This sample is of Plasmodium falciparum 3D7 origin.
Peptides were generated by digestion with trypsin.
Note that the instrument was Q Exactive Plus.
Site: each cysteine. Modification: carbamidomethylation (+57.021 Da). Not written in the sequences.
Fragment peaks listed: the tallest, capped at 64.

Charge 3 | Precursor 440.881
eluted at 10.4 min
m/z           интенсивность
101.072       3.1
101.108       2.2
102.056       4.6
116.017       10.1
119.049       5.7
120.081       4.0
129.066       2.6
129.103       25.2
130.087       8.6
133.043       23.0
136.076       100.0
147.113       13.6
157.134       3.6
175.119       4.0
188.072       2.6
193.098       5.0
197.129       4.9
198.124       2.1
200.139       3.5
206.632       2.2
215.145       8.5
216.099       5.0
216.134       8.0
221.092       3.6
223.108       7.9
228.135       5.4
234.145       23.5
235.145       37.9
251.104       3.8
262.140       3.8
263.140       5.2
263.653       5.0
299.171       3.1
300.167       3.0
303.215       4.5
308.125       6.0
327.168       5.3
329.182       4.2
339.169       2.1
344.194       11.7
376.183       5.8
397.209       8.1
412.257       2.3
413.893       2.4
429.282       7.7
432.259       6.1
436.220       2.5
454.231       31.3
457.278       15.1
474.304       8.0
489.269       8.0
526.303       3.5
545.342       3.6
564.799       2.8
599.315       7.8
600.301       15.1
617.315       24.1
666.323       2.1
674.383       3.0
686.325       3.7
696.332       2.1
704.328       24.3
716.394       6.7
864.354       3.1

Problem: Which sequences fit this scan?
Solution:
1. KTNICSYGYSK (prob. 99%)

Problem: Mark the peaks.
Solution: {"a1": 101.108, "y1-18": 129.103, "y1-17": 130.087, "imm C(cam)": 133.043, "imm Y": 136.076, "y1": 147.113, "internal YG-28": 193.098, "internal NI-28": 200.139, "internal TN": 216.099, "y2-18": 216.134, "internal YG": 221.092, "internal SY-28": 223.108, "internal NI": 228.135, "y2": 234.145, "internal SY": 251.104, "internal SYG": 308.125, "b3-17": 327.168, "internal TNI": 329.182, "b3": 344.194, "y3": 397.209, "a4": 429.282, "y4-18": 436.220, "y4": 454.231, "b4": 457.278, "b5": 617.315, "b6-18": 686.325, "y7": 864.354}

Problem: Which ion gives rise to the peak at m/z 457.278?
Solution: Ion b4 is the peak at m/z 457.278: the first 4 residues (KTNI), charge 1+.

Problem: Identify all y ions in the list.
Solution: y1, y2, y3, y4 and y7.